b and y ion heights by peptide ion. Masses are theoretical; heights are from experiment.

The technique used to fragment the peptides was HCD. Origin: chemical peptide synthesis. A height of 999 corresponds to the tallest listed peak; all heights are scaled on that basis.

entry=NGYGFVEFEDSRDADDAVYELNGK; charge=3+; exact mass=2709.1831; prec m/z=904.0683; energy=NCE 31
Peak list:
147.113 / 790 y1
172.072 / 31 b2
204.134 / 776 y2
216.134 / 32 y4 2+
318.177 / 755 y3
392.156 / 230 b4
431.261 / 748 y4
560.304 / 620 y5
562.267 / 72 y10 2+
701.307 / 65 b12 2+
733.350 / 201 y13 2+
776.866 / 863 y14 2+
822.436 / 338 y7
834.379 / 220 y15 2+
893.473 / 162 y8
898.900 / 214 y16 2+
972.435 / 418 y17 2+
994.419 / 15 b18 2+
1008.500 / 308 y9
1036.956 / 890 y18 2+
1043.447 / 15 b9
1086.490 / 999 y19 2+
1123.527 / 70 y10
1160.024 / 191 y20 2+
1188.535 / 683 y21 2+
1194.564 / 17 y11
1270.067 / 148 y22 2+
1298.577 / 7 y23 2+
1552.724 / 19 y14

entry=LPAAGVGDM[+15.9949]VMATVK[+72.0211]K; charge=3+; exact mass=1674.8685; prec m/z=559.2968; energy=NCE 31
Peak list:
147.113 / 347 y1
211.144 / 65 b2
282.181 / 10 b3
309.695 / 35 y5 2+
347.229 / 789 y2
353.218 / 90 b4
410.240 / 63 b5
424.749 / 14 y7 2+
446.297 / 203 y3
509.308 / 213 b6
547.345 / 394 y4
566.330 / 81 b7
618.382 / 999 y5
662.336 / 8 y12 2+
681.357 / 520 b8
749.423 / 698 y6
765.389 / 46 b15 2+
781.899 / 8 y15 2+
828.392 / 639 b9
848.491 / 177 y7
927.460 / 331 b10
995.526 / 9 y8
1058.501 / 14 b11
1129.538 / 3 b12
1167.575 / 17 y10

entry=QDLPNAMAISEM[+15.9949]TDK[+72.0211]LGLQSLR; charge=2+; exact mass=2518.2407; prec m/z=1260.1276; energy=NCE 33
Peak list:
175.119 / 649 y1
244.093 / 537 b2
288.203 / 157 y2
357.177 / 644 b3
375.235 / 430 y3
503.294 / 325 y4
616.378 / 233 y5
673.399 / 999 y6
786.483 / 299 y7
841.387 / 244 b8
986.599 / 730 y8
1101.626 / 249 y9
1202.674 / 210 y10
1349.709 / 173 y11
1565.784 / 985 y13
1678.868 / 336 y14
1749.905 / 470 y15

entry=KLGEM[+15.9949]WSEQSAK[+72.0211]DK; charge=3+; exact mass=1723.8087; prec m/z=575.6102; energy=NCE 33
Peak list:
147.113 / 154 y1
242.186 / 33 b2
262.140 / 263 y2
267.150 / 14 y4 2+
288.147 / 15 b5 2+
299.208 / 14 b3
310.666 / 16 y5 2+
374.695 / 10 y6 2+
381.186 / 42 b6 2+
424.702 / 32 b7 2+
428.250 / 87 b4
462.256 / 305 y3
489.223 / 23 b8 2+
533.293 / 999 y4
575.286 / 355 b5
620.325 / 706 y5
748.384 / 309 y6
761.365 / 195 b6
848.397 / 124 b7
877.426 / 242 y7
964.458 / 271 y8
977.440 / 117 b8
1105.498 / 12 b9
1150.537 / 20 y9